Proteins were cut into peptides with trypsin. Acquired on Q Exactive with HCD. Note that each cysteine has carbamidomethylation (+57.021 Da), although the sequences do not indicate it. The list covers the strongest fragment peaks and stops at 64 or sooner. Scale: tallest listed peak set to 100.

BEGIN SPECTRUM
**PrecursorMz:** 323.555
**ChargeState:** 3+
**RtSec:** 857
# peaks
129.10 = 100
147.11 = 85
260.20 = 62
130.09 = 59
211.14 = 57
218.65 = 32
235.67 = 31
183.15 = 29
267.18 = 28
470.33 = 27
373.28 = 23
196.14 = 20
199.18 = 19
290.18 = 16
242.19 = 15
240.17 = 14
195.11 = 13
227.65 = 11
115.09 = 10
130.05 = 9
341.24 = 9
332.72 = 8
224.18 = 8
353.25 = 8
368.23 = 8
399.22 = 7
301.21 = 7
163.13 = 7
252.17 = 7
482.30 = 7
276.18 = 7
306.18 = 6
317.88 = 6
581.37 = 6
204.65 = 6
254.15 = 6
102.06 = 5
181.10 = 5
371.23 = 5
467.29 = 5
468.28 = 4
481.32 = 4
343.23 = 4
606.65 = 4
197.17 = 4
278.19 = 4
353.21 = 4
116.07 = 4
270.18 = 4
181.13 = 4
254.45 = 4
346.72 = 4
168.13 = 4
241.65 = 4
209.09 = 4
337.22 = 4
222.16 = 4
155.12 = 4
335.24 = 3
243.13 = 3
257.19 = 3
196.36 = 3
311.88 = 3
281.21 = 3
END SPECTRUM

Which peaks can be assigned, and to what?
147.11 is y1, 260.20 is y2, 373.28 is y3, 470.33 is y4, 235.67 is y4++, 257.19 is b2, 129.10 is b2++, 130.09 is y1-NH3, 242.19 is y2-H2O, 581.37 is y5-H2O, 240.17 is b2-NH3, 353.25 is b3-NH3, 481.32 is b4-H2O, 482.30 is b4-NH3, 241.65 is b4-NH3++, 290.18 is b5-NH3++, 346.72 is b6-NH3++, 317.88 is p-NH3+++, 183.15 is internal-PL-CO, 211.14 is internal-PL, 243.13 is internal-LE, 371.23 is internal-KLE, 468.28 is internal-KLEP, 102.06 is E immonium

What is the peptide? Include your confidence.
KKLEPLIK - high

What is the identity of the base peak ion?
m/z 129.10 is identified as b2++, representing the first 2 residues (KK), charge 2+.

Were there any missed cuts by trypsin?
2 missed: after K1 and K2.

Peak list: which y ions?
y1, y2, y3 and y4.

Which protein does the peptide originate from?
Apolipoprotein A-I (apoa1, P27007), residues 136 to 143 (shared; other genes: 2).